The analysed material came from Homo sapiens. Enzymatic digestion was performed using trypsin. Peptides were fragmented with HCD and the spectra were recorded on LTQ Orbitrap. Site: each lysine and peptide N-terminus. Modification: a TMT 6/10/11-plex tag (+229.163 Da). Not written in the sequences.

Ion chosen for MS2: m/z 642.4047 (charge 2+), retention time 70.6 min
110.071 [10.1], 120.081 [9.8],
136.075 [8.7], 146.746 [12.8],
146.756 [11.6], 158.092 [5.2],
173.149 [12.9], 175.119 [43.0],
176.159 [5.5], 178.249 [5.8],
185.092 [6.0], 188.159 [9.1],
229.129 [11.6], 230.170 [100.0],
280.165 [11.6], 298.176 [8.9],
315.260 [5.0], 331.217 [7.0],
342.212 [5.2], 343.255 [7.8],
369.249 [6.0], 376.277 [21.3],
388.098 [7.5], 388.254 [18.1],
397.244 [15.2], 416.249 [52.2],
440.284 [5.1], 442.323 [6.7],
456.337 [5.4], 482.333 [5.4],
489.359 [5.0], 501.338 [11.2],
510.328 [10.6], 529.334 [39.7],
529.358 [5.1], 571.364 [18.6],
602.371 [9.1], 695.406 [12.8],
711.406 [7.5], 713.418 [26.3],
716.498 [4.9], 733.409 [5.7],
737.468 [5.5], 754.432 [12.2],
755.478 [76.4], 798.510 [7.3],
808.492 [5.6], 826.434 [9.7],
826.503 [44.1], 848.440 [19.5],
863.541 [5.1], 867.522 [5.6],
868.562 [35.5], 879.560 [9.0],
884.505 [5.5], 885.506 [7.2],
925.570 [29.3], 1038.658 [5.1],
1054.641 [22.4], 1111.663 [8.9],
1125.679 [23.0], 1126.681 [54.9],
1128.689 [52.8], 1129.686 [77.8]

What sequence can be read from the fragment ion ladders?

A precursor at m/z 642.4047 with charge 2+ means a neutral mass of 1282.795 Da.

Reading the y ions from the C-terminus, with water plus a proton (19.018) as the start:
y1 175.119: +156.101 = R
y? 755.478: +580.359 = a gap that this step does not resolve
y? 868.562: +113.084 = L/I
Last y ion to whole peptide (MH+): 415.24 = W with the terminal +229.16

We read the b series from the N-terminus, starting from a proton (1.007):
b1 416.249: +415.242 = W with the terminal +229.16
b2 529.334: +113.085 = L/I
b4 713.418: +184.084 = a gap consistent with P + S
b5 826.503: +113.085 = L/I
b6 925.570: +99.067 = V
b7 1038.658: +113.088 = L/I
Whole peptide (MH+, less water) minus the last b ion: 227.13 = a gap consistent with A + R, or L/I + N, or Q + V

From b 1038.658, y 175.119 and the neutral mass: 71.03 = A

These singly charged ions give only part of the sequence: WL[gap 184.084]LVLAR. L = Leu or Ile.

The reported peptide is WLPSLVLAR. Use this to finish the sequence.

184.084 = PS (calculated 184.085)
Calculated mass 1282.796 Da; observed 1282.795 Da.

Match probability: 99%
Peaks accounted for: 230.170 (tag ion); 755.478 (y7); 416.249 (b1); 826.503 (b5); 175.119 (y1); 529.334 (b2); 868.562 (y8); 925.570 (b6); 713.418 (b4); 388.254 (a1); 397.244 (internal PSLV); 695.406 (b4-H2O); 229.129 (y2-NH3); 280.165 (internal LPS-H2O); 501.338 (a2); 510.328 (internal PSLVL); 298.176 (internal LPS); 798.510 (a5); 808.492 (b5-H2O); 737.468 (y7-H2O); 342.212 (y3-NH3); 158.092 (y1-NH3); 1038.658 (b7)
Another precursor seems to contribute: TVTAMDVVYALKR (3+, m/z 642.38): 602.371 (b4); 716.498 (y4); 733.409 (b5); 848.440 (b6); 879.560 (y5)